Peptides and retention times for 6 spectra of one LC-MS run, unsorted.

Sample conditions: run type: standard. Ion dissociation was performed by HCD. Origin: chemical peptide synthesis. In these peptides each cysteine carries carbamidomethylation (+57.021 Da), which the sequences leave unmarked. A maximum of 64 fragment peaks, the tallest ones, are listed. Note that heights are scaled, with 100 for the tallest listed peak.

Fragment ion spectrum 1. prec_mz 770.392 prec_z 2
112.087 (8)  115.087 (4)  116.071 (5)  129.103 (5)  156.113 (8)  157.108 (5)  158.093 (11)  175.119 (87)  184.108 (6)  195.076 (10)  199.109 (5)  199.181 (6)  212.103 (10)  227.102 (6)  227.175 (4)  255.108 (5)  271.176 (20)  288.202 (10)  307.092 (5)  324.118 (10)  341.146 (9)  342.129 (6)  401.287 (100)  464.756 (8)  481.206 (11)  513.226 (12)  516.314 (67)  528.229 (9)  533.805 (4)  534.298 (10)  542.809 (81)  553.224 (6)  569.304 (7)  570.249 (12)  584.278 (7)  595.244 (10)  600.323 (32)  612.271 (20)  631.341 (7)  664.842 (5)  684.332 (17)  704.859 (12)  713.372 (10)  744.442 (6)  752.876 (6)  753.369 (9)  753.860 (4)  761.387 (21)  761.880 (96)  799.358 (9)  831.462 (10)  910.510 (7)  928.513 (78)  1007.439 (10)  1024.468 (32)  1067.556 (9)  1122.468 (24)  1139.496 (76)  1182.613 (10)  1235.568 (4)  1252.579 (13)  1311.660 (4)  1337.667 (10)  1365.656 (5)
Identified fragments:
* 175.119 = y1 +R
* 288.202 = y2 +I
* 401.287 = y3 +I
* 516.314 = y4 +D
* 631.341 = y5 +D
* 831.462 = y7 +SL
* 928.513 = y8 +P
* 464.756 = y8++
* 542.809 = y9++ +R
* 600.323 = y10++ +D
* 664.842 = y11++ +E
* 713.372 = y12++ +P
* 212.103 = b2 +NP
* 341.146 = b3 +E
* 612.271 = b5 +DR
* 1024.468 = b9
* 1139.496 = b10 +D
* 570.249 = b10++
* 1252.579 = b11 +I
* 1365.656 = b12 +I
* 157.108 = y1-H2O
* 158.093 = y1-NH3
* 271.176 = y2-NH3
* 533.805 = y9-H2O++
* 534.298 = y9-NH3++
* 1182.613 = y10-NH3
* 1311.660 = y11-NH3
* 704.859 = y12-NH3++
* 195.076 = b2-NH3
* 324.118 = b3-NH3
* 595.244 = b5-NH3
* 1007.439 = b9-NH3
* 1122.468 = b10-NH3
* 184.108 = a2
* 584.278 = a5
* 1337.667 = a12
* 761.387 = p-H2O++
* 761.880 = p-NH3++
* 199.109 = internal PE-CO
* 199.181 = internal II-CO
* 227.102 = internal PE
* 227.175 = internal II
* 342.129 = internal PED
* 528.229 = internal PSLDD
* 112.087 = imm(R-NH3)
First choice: NPEDRPSLDDIIR
Confidence: very high
Recorded at 35.9 min

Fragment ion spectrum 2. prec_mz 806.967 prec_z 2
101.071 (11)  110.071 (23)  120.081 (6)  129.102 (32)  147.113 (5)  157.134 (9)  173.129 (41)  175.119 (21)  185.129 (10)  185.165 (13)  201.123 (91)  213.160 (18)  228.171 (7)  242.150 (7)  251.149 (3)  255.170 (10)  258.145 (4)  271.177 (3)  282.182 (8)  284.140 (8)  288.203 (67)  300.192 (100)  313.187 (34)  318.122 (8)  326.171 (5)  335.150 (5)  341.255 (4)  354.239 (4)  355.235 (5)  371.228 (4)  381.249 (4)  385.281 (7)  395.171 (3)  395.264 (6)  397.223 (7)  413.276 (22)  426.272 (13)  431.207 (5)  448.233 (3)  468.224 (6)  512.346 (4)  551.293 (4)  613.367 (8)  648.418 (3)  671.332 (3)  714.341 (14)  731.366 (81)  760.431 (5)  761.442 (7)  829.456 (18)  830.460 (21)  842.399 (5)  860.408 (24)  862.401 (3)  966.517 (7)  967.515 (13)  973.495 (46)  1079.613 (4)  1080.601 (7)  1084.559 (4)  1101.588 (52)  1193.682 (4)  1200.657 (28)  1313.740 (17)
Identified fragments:
* 175.119 = y1 +R
* 335.150 = y2 +C
* 448.233 = y3 +L
* 731.366 = y5 +PW
* 860.408 = y6 +E
* 973.495 = y7 +L
* 1101.588 = y8 +K
* 551.293 = y8++
* 1200.657 = y9 +V
* 1313.740 = y10 +L
* 201.123 = b2 +SL
* 300.192 = b3 +V
* 413.276 = b4 +L
* 512.346 = b5 +V
* 318.122 = y2-NH3
* 431.207 = y3-NH3
* 714.341 = y5-NH3
* 842.399 = y6-H2O
* 1084.559 = y8-NH3
* 282.182 = b3-H2O
* 395.264 = b4-H2O
* 173.129 = a2
* 385.281 = a4
* 185.165 = internal LV-CO
* 213.160 = internal LV
* 228.171 = internal VK
* 284.140 = internal PW
* 341.255 = internal LVK
* 371.228 = internal KLE
* 397.223 = internal PWL
First choice: SLVLVKLEPWLCR
Confidence: very high
Recorded at 48.6 min

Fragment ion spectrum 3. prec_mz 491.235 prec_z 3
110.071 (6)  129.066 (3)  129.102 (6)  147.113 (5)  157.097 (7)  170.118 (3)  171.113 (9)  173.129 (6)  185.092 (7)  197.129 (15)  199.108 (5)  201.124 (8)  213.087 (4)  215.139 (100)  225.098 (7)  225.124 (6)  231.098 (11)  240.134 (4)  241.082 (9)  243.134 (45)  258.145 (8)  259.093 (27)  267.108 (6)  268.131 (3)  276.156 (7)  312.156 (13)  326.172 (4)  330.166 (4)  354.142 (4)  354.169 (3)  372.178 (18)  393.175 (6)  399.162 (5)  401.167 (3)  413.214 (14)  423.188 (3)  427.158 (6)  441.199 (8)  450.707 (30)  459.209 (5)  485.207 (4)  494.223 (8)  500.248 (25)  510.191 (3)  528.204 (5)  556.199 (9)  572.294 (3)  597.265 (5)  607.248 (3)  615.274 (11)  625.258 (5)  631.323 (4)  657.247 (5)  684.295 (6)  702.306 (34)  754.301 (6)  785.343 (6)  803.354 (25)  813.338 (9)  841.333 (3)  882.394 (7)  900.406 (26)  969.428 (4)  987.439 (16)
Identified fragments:
* 147.113 = y1 +K
* 276.156 = y2 +E
* 413.214 = y3 +H
* 500.248 = y4 +S
* 615.274 = y5 +D
* 702.306 = y6 +S
* 803.354 = y7 +T
* 900.406 = y8 +P
* 450.707 = y8++
* 987.439 = y9 +S
* 494.223 = y9++
* 243.134 = b2 +LE
* 372.178 = b3 +E
* 572.294 = b5 +IS
* 129.102 = y1-H2O
* 258.145 = y2-H2O
* 597.265 = y5-H2O
* 684.295 = y6-H2O
* 785.343 = y7-H2O
* 393.175 = y7-H2O++
* 882.394 = y8-H2O
* 969.428 = y9-H2O
* 225.124 = b2-H2O
* 354.169 = b3-H2O
* 215.139 = a2
* 157.097 = internal SP-CO
* 171.113 = internal PT-CO
* 173.129 = internal IS-CO
* 185.092 = internal SP
* 199.108 = internal PT
* 201.124 = internal IS
* 225.098 = internal SH
* 231.098 = internal EE-CO
* 241.082 = internal EE-H2O
* 259.093 = internal EE
* 267.108 = internal HE
* 312.156 = internal EIS-H2O
* 330.166 = internal EIS
* 354.142 = internal SHE
* 401.167 = internal PTSD
* 427.158 = internal SDSH
* 459.209 = internal EEIS
* 625.258 = internal PTSDSH
* 110.071 = imm(H)
First choice: LEEISPTSDSHEK
Confidence: very high
Recorded at 19.8 min

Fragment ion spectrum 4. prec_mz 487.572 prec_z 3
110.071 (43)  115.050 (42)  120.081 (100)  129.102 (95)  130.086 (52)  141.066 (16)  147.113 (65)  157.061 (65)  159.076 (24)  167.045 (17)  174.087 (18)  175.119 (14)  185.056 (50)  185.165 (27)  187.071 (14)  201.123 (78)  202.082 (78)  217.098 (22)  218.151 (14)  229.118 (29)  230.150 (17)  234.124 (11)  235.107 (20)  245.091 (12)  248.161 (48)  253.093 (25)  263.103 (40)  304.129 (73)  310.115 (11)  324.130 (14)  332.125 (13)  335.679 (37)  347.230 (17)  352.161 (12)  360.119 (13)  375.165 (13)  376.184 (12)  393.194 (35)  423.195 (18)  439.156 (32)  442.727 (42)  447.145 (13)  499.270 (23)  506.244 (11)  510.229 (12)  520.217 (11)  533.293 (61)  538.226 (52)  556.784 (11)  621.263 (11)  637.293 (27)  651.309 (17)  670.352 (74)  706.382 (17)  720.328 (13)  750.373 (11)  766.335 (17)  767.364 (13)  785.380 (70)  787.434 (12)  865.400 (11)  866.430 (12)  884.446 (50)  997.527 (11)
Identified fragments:
* 147.113 = y1 +K
* 248.161 = y2 +T
* 347.230 = y3 +V
* 533.293 = y5 +GE
* 670.352 = y6 +H
* 335.679 = y6++
* 785.380 = y7 +D
* 393.194 = y7++
* 884.446 = y8 +V
* 442.727 = y8++
* 997.527 = y9 +I
* 499.270 = y9++
* 556.784 = y10++ +D
* 202.082 = b2 +SN
* 129.102 = y1-H2O
* 130.086 = y1-NH3
* 230.150 = y2-H2O
* 767.364 = y7-H2O
* 866.430 = y8-H2O
* 185.056 = b2-NH3
* 332.125 = b3-NH3
* 174.087 = a2
* 159.076 = internal GE-CO
* 187.071 = internal GE
* 201.123 = internal VT
* 229.118 = internal DI
* 235.107 = internal FD-CO
* 253.093 = internal DH
* 263.103 = internal FD
* 310.115 = internal DHG
* 324.130 = internal HGE
* 352.161 = internal VDH
* 376.184 = internal FDI
* 439.156 = internal DHGE
* 110.071 = imm(H)
* 120.081 = imm(F)
First choice: SNFDIVDHGEVTK
Confidence: very high
Recorded at 29.3 min

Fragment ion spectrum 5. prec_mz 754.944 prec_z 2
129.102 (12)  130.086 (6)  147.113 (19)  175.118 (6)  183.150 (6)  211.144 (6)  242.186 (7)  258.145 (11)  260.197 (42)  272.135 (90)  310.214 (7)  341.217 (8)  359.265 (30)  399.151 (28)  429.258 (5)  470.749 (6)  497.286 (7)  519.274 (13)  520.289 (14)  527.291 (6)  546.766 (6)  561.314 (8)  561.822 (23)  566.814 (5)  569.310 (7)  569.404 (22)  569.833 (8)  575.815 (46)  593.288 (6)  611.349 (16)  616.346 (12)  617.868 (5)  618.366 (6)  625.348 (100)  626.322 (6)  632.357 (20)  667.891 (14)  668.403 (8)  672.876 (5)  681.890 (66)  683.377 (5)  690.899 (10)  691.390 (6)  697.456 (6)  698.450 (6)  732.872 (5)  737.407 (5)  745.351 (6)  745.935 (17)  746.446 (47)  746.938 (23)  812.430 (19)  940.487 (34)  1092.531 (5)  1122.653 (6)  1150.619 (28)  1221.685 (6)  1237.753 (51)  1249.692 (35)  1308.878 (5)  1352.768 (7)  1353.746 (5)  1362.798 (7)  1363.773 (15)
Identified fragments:
* 147.113 = y1 +K
* 260.197 = y2 +L
* 359.265 = y3 +V
* 569.404 = y5 +PI
* 697.456 = y6 +Q
* 1237.753 = y11
* 1352.768 = y12 +D
* 272.135 = b2 +RD
* 497.286 = b4 +PK
* 683.377 = b6 +SV
* 812.430 = b7 +E
* 940.487 = b8 +Q
* 470.749 = b8++
* 519.274 = b9++ +P
* 1150.619 = b10 +I
* 575.815 = b10++
* 1249.692 = b11 +V
* 625.348 = b11++
* 681.890 = b12++ +L
* 129.102 = y1-H2O
* 130.086 = y1-NH3
* 242.186 = y2-H2O
* 667.891 = y12-H2O++
* 566.814 = b10-H2O++
* 616.346 = b11-H2O++
* 672.876 = b12-H2O++
* 745.935 = p-H2O++
* 183.150 = internal PI-CO
* 211.144 = internal PI
* 310.214 = internal PIV
First choice: RDPKSVEQPIVLK
Confidence: very high
Recorded at 25.4 min

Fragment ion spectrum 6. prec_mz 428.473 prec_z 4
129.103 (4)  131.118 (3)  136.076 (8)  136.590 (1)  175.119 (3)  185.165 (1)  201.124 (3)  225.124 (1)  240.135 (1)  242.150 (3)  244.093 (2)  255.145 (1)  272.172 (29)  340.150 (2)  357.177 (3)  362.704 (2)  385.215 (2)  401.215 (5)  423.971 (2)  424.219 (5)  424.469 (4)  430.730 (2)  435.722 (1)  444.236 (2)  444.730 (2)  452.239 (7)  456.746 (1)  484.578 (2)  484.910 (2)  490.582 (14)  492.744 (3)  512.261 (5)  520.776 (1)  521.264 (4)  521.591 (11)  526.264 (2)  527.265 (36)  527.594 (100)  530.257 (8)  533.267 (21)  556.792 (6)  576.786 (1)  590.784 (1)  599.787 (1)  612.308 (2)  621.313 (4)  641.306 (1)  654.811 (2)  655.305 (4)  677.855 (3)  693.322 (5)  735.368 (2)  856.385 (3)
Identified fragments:
* 175.119 = y1 +R
* 272.172 = y2 +P
* 136.590 = y2++
* 401.215 = y3 +E
* 530.257 = y4 +E
* 693.322 = y5 +Y
* 856.385 = y6 +Y
* 492.744 = y7++ +K
* 556.792 = y8++ +K
* 621.313 = y9++ +E
* 677.855 = y10++ +L
* 452.239 = y10+++
* 735.368 = y11++ +D
* 490.582 = y11+++
* 533.267 = y12+++ +Q
* 242.150 = b2 +LQ
* 357.177 = b3 +D
* 255.145 = y2-NH3
* 612.308 = y9-H2O++
* 225.124 = b2-NH3
* 340.150 = b3-NH3
* 423.971 = p-H2O++++
* 424.219 = p-NH3++++
* 244.093 = internal QD
* 136.076 = imm(Y)
* 424.469 = p-NH3++++ isotope
First choice: LQDLEKKYYEEPR
Confidence: very high
Recorded at 23.8 min